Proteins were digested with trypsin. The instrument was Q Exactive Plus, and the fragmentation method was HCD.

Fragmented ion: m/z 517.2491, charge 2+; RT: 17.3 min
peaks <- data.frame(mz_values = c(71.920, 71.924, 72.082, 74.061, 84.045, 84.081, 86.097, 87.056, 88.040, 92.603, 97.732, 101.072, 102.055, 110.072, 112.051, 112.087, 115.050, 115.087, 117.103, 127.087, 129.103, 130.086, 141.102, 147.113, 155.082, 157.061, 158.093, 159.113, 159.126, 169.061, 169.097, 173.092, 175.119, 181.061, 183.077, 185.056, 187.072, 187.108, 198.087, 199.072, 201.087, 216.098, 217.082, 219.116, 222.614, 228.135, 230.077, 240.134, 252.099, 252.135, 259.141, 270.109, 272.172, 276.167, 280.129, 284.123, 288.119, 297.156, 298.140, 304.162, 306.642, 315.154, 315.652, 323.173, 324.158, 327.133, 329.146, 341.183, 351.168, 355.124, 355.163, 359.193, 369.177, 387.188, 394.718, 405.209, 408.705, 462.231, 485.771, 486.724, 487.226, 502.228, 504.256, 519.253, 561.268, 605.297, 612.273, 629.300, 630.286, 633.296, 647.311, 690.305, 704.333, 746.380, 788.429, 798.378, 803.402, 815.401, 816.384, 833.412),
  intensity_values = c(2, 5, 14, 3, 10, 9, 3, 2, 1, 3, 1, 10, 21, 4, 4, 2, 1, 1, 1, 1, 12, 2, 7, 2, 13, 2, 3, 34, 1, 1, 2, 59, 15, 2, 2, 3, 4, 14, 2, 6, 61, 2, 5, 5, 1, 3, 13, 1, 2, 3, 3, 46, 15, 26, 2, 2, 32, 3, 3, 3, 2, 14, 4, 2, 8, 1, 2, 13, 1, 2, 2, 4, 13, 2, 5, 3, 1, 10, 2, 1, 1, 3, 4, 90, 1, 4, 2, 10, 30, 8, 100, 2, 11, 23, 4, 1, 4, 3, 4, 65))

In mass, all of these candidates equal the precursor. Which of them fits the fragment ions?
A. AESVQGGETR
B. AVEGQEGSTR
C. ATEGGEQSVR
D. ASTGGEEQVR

A = AESVQGGETR. Matching the b and y ions to the spectrum gives 12 for A, 2 for B, 2 for C and 1 for D.

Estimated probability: 99%
Identified fragments: 72.082 -> imm(V) | 74.061 -> imm(T) | 84.045 -> imm(E-H2O) | 87.056 -> int GG-CO | 101.072 -> imm(Q) | 102.055 -> imm(E) | 112.087 -> imm(R-NH3) | 115.050 -> int GG | 158.093 -> y1-NH3 | 159.113 -> int SV-CO | 169.061 -> int GE-H2O | 169.097 -> int SV-H2O | 173.092 -> a2 | 175.119 -> y1 | 183.077 -> b2-H2O | 187.072 -> int GE | 187.108 -> int SV | 199.072 -> int ES-H2O | 201.087 -> b2 | 217.082 -> int ES | 228.135 -> int VQ | 259.141 -> y2-NH3 | 270.109 -> b3-H2O | 276.167 -> y2 | 288.119 -> b3 | 315.154 -> y6-H2O++ | 324.158 -> y6++ | 359.193 -> a4 | 369.177 -> b4-H2O | 387.188 -> b4 | 405.209 -> y3 | 462.231 -> y4 | 502.228 -> y5-NH3 | 519.253 -> y5 | 630.286 -> y6-NH3 | 647.311 -> y6 | 746.380 -> y7 | 815.401 -> y8-H2O | 816.384 -> y8-NH3 | 833.412 -> y8